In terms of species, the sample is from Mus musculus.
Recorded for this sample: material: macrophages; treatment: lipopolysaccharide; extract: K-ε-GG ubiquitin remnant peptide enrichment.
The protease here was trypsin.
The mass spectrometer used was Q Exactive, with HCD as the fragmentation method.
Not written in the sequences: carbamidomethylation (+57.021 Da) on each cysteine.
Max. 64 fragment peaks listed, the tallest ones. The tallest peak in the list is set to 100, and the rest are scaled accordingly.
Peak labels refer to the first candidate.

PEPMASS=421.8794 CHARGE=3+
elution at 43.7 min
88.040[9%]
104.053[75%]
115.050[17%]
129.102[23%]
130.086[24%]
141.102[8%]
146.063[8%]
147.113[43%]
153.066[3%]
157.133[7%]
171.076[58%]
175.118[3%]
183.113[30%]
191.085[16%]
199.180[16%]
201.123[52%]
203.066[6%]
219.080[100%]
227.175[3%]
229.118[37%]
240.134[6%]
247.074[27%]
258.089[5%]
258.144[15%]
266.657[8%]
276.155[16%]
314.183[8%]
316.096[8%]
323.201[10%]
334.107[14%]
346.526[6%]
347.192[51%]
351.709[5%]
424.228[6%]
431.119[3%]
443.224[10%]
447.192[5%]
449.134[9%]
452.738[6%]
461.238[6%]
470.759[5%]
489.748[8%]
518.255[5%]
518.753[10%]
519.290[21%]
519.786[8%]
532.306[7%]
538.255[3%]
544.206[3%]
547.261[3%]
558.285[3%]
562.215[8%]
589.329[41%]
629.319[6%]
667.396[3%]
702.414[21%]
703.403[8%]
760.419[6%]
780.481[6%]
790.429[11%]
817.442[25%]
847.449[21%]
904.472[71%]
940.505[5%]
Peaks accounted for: y1 (147.113); y2 (276.155); y3 (347.192); y4 (589.329); y5 (702.414); y5²⁺ (351.709); y6 (817.442); y7 (904.472); y7²⁺ (452.738); y8²⁺ (518.255); b2 (229.118); b4 (447.192); b5 (562.215); y1-H2O (129.102); y1-NH3 (130.086); y2-H2O (258.144); b5-H2O (544.206); a2 (201.123); int(MS-CO) (191.085); int(SD) (203.066); int(MS) (219.080); int(DM) (247.074); int(K[GG]A) (314.183); int(DMS-H2O) (316.096); int(DMS) (334.107); int(K[GG]AE) (443.224); int(DMSD) (449.134); int(SDLK[GG]) (558.285); D immonium (88.040); M immonium (104.053)
Best candidate: LDMSDLK[GG]AEK
Chance of being right: 99%
PTMs: a diglycine remnant of ubiquitin on K7
Chemical formula: C52H90N14O20S
Calculated mass: 1262.6177 Da
Matched intensity: 69%
Measured neutral mass: 1262.616 Da